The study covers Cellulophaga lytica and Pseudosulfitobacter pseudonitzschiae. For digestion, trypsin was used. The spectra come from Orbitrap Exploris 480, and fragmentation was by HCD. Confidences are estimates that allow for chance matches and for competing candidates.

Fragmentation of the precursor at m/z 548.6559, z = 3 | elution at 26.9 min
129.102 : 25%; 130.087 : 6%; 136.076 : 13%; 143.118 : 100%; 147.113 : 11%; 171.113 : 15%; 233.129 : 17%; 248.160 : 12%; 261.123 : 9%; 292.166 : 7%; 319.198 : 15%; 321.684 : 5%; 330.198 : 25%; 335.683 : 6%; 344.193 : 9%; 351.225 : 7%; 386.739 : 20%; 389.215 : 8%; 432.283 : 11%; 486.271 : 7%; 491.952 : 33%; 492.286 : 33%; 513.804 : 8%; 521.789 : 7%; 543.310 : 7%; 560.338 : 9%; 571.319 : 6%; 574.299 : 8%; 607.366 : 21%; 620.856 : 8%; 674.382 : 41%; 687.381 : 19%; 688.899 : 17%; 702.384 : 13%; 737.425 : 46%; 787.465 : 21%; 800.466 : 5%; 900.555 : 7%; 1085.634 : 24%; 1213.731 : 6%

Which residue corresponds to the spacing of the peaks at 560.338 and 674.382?
The residue mass of asparagine (N) is 114.043, which matches the gap of 114.044.

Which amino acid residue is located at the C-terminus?
The residue is lysine (K).

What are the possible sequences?
* GIPYKGQILNQIATK (prob. 0.99)

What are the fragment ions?
ion	m/z
y_1	147.113
y_2	248.160
y_3	319.198
y_4	432.283
y_5	560.338
y_6	674.382
y_7	787.465
y_8	900.555
y_10	1085.634
y_11	1213.731
y_11^2+	607.366
y_12^2+	688.899
y_13^2+	737.425
y_13^3+	491.952
b_2	171.113
y_1-H2O	129.102
y_1-NH3	130.087
a_2	143.118
PY-CO internal	233.129
PY internal	261.123
YK internal	292.166
PYK internal	389.215
PYKGQ internal	574.299
PYKGQI internal	687.381
immonium Y	136.076
y_13^3+ M+1	492.286